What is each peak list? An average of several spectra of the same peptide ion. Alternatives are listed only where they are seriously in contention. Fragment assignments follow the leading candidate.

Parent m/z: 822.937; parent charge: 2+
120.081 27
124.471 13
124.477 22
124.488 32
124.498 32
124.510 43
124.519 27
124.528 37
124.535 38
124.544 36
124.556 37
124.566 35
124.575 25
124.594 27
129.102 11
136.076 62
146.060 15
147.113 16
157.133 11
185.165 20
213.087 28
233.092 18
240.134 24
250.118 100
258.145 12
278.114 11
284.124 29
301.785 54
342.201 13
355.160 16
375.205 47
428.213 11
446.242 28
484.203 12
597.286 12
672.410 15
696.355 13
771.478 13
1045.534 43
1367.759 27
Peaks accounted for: {"y1 +K": 147.113, "y3 +PM": 375.205, "y4 +A": 446.242, "y6 +LL": 672.410, "y7 +V": 771.478, "b2 +NY": 278.114, "y1-H2O": 129.102, "a2": 250.118, "int PDA": 284.124, "int ELV": 342.201, "int PDAA": 355.160, "int PDAAE": 484.203, "int PDAAEL": 597.286, "Imm-Y": 136.076}
Possible peptides:
1. NYPDAAELVLLAPMK: 99%
PTMs: none | Calculated mass: 1643.8593 Da | Bonds covered: 6 of 14 | Protein: Uncharacterized protein YejA (yejA, P33913) | Position in protein: 362-376 | Taxon: Escherichia coli | Residues the ladder does not order: N1-Y2, P3-L8, P13-M14

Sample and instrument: The sample under study is from Escherichia coli. Peptide fragmentation: HCD.